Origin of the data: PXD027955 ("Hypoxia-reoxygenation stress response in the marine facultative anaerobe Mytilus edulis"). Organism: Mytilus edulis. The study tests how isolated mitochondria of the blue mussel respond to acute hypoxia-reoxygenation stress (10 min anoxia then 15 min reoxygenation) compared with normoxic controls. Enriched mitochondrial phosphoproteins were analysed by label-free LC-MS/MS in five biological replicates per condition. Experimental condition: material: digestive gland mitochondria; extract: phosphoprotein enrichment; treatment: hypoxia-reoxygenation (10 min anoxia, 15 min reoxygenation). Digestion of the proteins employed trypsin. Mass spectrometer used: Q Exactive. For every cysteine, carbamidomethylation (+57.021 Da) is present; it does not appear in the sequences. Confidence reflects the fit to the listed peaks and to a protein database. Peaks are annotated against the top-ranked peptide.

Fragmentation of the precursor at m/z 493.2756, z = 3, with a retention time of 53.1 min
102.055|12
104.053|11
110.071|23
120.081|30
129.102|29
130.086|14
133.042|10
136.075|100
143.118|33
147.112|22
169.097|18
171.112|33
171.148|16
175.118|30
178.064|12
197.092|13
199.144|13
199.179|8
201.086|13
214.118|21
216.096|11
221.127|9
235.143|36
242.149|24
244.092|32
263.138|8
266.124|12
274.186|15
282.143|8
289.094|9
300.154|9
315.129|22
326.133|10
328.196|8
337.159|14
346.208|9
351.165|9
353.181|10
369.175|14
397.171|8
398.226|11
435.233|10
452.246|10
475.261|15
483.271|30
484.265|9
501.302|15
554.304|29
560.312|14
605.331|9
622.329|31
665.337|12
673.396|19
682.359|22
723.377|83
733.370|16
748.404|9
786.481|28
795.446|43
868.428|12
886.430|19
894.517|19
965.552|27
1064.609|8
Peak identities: 147.112 is y1 | 346.208 is y3 | 483.271 is y4 | 554.304 is y5 | 682.359 is y6 | 795.446 is y7 | 398.226 is y7++ | 894.517 is y8 | 965.552 is y9 | 1064.609 is y10 | 214.118 is b2 | 129.102 is y1-H2O | 130.086 is y1-NH3 | 328.196 is y3-H2O | 665.337 is y6-NH3 | 197.092 is b2-NH3 | 326.133 is b3-NH3 | 397.171 is b4-NH3 | 622.329 is b12-NH3++ | 242.149 is int. AVA | 282.143 is int. EAV-H2O | 300.154 is int. EAV | 315.129 is int. NEA | 337.159 is int. QAH | 102.055 is immonium E | 110.071 is immonium H
Candidate sequences:
- VNEAVAVLQAHQAK (99%)
Calculated mass: 1476.8049 Da | Precursor mass error: +0.1 ppm | Explained intensity: 39% | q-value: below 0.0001